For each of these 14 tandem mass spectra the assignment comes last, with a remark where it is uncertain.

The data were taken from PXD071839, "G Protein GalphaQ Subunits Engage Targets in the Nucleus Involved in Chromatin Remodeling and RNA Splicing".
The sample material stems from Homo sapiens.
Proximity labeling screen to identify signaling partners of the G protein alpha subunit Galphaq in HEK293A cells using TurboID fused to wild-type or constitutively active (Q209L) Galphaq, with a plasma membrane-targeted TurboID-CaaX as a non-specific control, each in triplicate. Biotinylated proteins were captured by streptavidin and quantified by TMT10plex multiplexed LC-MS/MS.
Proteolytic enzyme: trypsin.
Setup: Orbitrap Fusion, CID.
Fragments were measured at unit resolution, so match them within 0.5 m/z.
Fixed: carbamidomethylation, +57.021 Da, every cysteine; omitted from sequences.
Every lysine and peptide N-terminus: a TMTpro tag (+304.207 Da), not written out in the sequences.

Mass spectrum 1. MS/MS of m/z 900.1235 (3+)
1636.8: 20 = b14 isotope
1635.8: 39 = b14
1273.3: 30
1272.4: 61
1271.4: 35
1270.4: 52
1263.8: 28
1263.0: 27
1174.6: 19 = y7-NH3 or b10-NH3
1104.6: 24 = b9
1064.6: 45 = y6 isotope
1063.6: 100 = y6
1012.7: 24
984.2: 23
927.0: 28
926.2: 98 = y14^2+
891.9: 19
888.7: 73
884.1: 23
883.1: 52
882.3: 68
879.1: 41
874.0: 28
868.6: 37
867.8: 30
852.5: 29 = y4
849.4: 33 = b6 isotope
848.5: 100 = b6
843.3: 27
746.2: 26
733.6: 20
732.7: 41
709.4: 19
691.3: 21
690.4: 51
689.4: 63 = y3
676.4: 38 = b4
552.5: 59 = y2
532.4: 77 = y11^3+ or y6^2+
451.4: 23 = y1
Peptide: ANSVGN(deam)GQASQTSQPNYHTK - 0.95
Calculated mass: 2697.3604 Da
Cleavages seen: 8 of 19
Organism: Homo sapiens
Order not shown by the fragments: A1-V4, G5-N6, G7-A9, S10-Q14, P15-N16

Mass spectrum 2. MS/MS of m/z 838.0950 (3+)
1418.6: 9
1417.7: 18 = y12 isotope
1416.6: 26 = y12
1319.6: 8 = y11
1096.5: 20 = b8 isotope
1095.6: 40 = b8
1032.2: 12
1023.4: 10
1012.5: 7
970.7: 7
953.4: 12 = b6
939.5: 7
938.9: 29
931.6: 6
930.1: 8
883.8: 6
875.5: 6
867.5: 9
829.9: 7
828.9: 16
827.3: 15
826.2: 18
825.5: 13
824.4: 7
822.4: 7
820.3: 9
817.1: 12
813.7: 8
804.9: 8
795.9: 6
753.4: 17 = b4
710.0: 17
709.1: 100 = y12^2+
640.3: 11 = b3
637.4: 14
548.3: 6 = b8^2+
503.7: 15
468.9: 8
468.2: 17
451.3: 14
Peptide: GMFLISAAPPEMYEVHTASR via the M+1 peak - 0.90
Calculated mass: 2510.2622 Da
Cleavages seen: 5 of 19
Organism: Homo sapiens
Order not shown by the fragments: G1-F3, I5-S6, P10-R20

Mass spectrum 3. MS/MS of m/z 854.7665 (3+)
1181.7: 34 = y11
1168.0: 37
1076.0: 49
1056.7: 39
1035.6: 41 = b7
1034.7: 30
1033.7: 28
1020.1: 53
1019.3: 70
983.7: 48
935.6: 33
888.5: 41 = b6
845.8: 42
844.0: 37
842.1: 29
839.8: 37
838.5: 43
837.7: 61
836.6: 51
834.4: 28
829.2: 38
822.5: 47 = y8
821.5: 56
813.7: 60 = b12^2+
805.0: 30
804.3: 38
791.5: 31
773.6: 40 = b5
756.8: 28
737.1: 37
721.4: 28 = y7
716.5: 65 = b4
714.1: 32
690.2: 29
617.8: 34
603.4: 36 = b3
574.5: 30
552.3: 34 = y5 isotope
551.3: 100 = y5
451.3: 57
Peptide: GQIIGN(deam)FQAFDEDTGLPAHAR - 0.85; something else - 0.15
Calculated mass: 2561.2835 Da
Cleavages seen: 10 of 20
Organism: Homo sapiens
Order not shown by the fragments: G1-I3, Q8-F10, D11-E12, G15-L16, P17-R21

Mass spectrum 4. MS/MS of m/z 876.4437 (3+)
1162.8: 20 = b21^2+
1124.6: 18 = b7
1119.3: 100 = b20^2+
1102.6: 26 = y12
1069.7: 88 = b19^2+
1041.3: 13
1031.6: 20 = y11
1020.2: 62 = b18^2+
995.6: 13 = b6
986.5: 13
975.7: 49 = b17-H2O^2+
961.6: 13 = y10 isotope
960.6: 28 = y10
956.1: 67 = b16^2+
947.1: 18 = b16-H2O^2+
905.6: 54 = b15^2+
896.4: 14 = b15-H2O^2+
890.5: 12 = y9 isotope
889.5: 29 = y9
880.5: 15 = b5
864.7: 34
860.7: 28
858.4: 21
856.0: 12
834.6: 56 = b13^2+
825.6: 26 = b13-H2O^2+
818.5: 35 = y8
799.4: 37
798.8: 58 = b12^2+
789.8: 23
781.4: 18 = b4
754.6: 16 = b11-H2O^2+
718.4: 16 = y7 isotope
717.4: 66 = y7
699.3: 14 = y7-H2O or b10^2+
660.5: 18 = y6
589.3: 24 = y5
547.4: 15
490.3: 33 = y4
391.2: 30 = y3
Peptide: TFVEVDEN(deam)GTQAAAATGAVVSER - 0.90
Calculated mass: 2626.3047 Da
Cleavages seen: 15 of 22
Organism: Homo sapiens
Order not shown by the fragments: T1-E4, N8-Q11, E22-R23

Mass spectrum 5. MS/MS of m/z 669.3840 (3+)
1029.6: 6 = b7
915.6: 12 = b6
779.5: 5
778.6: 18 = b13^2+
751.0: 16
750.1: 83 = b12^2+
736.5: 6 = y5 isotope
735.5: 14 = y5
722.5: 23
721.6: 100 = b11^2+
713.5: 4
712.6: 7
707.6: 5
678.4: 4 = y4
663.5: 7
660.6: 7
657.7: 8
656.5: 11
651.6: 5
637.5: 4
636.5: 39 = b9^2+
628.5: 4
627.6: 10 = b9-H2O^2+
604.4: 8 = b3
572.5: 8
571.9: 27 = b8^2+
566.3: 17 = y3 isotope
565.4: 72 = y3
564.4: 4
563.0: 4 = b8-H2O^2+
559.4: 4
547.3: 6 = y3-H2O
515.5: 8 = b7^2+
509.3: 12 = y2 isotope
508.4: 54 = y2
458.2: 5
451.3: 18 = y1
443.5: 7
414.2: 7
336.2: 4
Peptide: VEAPDVNLEGLGGK - 0.99
Calculated mass: 2005.1341 Da
Cleavages seen: 9 of 13
Organism: Homo sapiens
Order not shown by the fragments: V1-A3, P4-V6

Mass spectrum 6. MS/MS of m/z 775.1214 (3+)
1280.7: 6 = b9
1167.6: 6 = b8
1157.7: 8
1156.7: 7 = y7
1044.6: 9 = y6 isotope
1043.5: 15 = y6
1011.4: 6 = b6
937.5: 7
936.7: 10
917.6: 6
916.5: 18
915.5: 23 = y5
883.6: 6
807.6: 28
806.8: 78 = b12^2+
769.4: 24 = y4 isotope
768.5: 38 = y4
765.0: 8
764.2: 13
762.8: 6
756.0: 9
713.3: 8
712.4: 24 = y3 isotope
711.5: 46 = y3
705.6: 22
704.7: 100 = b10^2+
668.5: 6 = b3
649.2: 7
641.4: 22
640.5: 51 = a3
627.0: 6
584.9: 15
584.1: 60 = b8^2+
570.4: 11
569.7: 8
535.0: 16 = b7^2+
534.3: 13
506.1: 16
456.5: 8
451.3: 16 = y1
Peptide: LLHDQ(deam)VGVIQFGPYK - 0.45; LLHDQVGVIQFGPYK via the M+1 peak - 0.45
Organism: Homo sapiens

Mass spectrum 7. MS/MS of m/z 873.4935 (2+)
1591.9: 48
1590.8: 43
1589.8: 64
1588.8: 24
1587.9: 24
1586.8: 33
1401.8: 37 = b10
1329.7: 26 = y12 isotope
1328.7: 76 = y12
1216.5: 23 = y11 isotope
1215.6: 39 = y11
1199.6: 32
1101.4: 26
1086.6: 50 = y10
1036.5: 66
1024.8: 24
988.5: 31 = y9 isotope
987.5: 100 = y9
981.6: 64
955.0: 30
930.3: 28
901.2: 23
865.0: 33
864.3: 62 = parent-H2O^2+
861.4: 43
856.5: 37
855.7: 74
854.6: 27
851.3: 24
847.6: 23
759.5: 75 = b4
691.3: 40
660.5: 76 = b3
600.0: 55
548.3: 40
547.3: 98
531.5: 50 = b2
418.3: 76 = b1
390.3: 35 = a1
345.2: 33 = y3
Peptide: LIEVNGQN(deam)VEGLR - 0.40; LIEVNGQ(deam)NVEGLR - 0.35; LIEVN(deam)GQNVEGLR - 0.20
Organism: Homo sapiens

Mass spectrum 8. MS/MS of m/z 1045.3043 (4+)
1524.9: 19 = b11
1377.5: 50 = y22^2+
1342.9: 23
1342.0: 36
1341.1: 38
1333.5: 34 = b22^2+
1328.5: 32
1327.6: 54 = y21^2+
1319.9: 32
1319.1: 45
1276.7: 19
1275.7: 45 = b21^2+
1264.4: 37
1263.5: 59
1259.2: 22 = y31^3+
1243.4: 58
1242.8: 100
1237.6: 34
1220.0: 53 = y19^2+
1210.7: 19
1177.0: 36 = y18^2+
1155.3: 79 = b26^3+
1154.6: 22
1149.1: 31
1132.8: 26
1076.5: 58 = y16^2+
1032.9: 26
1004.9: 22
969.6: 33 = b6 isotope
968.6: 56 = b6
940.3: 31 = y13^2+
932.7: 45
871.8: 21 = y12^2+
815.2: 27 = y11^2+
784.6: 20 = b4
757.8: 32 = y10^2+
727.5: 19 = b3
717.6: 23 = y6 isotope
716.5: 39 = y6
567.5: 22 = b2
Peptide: VYCGPSPSCLVQSSSLSN(deam)AHIDYTTKPAIIFR - 0.75; VYCGPSPSCLVQSSSLSNAHIDYTTKPAIIFR via the M+1 peak - 0.10; VYCGPSPSCLVQ(deam)SSSLSNAHIDYTTKPAIIFR - 0.05
Organism: Homo sapiens

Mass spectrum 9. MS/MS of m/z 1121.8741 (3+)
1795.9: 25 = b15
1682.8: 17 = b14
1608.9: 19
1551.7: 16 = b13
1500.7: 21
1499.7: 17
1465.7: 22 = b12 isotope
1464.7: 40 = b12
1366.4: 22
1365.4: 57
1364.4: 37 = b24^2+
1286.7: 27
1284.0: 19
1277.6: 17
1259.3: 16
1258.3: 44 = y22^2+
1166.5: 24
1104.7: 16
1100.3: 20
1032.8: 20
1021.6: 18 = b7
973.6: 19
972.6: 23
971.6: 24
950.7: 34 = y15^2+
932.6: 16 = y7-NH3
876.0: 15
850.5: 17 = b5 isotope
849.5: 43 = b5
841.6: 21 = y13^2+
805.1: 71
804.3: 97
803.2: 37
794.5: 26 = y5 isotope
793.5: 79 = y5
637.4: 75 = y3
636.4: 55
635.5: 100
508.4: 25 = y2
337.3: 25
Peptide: LTCAVGDGGN(deam)DVSMIQESDCGVGVEGK - 0.80; something else - 0.20

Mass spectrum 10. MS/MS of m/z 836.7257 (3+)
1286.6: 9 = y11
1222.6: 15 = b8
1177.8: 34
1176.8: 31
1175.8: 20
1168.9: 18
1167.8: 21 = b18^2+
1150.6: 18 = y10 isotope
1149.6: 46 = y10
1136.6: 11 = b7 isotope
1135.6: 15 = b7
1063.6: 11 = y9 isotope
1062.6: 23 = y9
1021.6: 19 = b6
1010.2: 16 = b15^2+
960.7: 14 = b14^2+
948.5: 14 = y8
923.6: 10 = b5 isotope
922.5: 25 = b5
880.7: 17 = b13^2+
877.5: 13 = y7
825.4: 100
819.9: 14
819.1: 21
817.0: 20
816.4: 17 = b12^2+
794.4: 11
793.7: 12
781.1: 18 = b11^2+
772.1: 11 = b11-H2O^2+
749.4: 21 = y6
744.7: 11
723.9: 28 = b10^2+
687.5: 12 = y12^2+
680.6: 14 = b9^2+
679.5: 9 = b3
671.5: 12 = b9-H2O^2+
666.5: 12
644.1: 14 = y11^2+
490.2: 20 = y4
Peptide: STWNEVNSHSNAQCVSNNR - 0.99
Calculated mass: 2507.1532 Da
Cleavages seen: 13 of 18
Organism: Homo sapiens
Order not shown by the fragments: S1-W3, N4-E5, S16-N18

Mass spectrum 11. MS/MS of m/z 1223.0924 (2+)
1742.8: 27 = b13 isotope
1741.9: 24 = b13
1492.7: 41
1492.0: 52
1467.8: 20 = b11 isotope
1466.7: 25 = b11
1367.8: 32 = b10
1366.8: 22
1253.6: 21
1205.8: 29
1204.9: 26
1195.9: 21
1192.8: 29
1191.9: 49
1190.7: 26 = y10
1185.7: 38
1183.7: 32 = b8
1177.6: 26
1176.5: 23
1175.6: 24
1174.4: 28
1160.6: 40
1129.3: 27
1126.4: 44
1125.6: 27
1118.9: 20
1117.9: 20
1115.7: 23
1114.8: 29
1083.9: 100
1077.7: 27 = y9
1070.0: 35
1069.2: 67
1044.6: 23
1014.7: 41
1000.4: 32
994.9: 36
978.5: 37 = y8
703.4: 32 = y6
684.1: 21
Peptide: ALQYACGN(deam)ALVCDNVEDAR via the M+1 peak - 0.40; ALQ(deam)YACGNALVCDNVEDAR via the M+1 peak - 0.25; ALQYACGNALVCDNVEDAR via the M+2 peak - 0.10; something else - 0.25

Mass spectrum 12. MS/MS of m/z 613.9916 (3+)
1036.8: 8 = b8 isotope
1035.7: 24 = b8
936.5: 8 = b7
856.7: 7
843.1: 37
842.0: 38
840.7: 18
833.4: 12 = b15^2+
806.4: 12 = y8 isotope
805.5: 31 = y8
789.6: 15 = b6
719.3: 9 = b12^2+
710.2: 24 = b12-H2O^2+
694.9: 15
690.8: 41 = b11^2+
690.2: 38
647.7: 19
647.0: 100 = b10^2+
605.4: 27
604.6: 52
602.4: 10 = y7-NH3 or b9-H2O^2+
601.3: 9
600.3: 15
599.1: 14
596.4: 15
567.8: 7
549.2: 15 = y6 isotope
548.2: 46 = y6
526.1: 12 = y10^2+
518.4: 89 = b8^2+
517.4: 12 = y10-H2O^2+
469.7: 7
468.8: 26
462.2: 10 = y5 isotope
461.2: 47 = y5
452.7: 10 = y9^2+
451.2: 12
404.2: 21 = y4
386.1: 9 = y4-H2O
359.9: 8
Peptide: GGLGSIFVWASGN(deam)GGR - 0.80; something else - 0.20

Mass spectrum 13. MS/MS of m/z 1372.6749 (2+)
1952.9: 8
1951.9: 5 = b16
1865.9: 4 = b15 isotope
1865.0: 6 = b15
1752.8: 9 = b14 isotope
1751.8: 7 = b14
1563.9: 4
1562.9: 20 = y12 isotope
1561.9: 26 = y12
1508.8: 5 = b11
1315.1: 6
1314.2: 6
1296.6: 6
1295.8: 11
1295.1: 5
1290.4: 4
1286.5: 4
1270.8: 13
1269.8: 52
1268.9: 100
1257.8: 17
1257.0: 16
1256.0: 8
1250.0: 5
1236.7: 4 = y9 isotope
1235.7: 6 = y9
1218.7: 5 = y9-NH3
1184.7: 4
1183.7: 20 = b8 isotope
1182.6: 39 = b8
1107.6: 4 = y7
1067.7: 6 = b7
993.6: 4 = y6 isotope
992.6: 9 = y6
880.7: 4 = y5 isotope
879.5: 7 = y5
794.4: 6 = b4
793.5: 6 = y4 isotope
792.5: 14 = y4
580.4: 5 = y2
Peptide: ETCVSGEDPTQGADLSPDEK via the M+1 peak - 0.90
Calculated mass: 2742.3151 Da
Cleavages seen: 9 of 19
Organism: Homo sapiens
Order not shown by the fragments: E1-V4, S5-E7, P9-Q11, G12-A13, P17-D18, E19-K20

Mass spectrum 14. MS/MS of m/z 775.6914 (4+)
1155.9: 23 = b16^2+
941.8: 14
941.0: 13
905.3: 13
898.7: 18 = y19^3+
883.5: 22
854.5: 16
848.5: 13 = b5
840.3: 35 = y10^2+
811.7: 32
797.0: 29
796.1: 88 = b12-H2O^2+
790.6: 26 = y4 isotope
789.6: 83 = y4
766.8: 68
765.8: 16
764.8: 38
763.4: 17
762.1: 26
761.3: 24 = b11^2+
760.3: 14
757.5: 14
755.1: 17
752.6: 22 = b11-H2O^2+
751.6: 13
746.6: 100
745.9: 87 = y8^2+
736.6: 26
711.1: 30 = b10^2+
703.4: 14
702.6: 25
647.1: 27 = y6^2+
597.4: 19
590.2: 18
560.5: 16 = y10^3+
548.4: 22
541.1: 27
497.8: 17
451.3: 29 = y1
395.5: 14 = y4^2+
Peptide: TEAELSQDLETSPTAKPQIK via the M+1 peak - 0.75; TEAELSQ(deam)DLETSPTAKPQIK - 0.05; something else - 0.20
Organism: Homo sapiens